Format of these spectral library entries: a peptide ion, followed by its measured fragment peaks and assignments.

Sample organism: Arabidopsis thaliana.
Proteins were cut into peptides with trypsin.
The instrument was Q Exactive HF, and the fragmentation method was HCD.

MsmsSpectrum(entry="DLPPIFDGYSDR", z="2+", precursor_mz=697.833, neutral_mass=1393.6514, ions=[(120.0809,0.07,"imm F"),(129.1026,0.02),(136.0757,0.03,"imm Y"),(147.1125,0.01),(169.0967,0.02),(175.1192,0.07,"y1"),(183.1494,0.05,"int LP-CO"),(187.1078,0.02),(195.1127,0.01,"int PP"),(200.1397,0.01),(201.1233,0.14,"a2"),(211.1437,0.03,"int LP"),(215.1026,0.02),(224.1036,0.02),(226.1546,0.01),(229.1187,0.06,"b2"),(233.1647,0.01),(235.1074,0.04,"int FD-CO"),(242.1132,0.05),(263.1029,0.02,"int FD"),(301.9826,0.01),(308.1962,0.04,"int LPP"),(322.1880,0.05),(326.1724,0.02,"b3"),(377.1804,0.01,"y3"),(423.2211,0.01,"b4"),(535.2512,0.12,"y9++"),(570.2916,0.03,"int PPIFD"),(583.7776,1.00,"y10++"),(597.2618,0.08,"y5"),(657.2954,0.03),(712.2892,0.04,"y6"),(820.3625,0.01),(859.3575,0.11,"y7"),(877.3839,0.09),(972.4429,0.05,"y8"),(992.4438,0.03),(1024.4528,0.07),(1069.4966,0.19,"y9"),(1166.5470,0.06,"y10")])
Probability correct: 0.99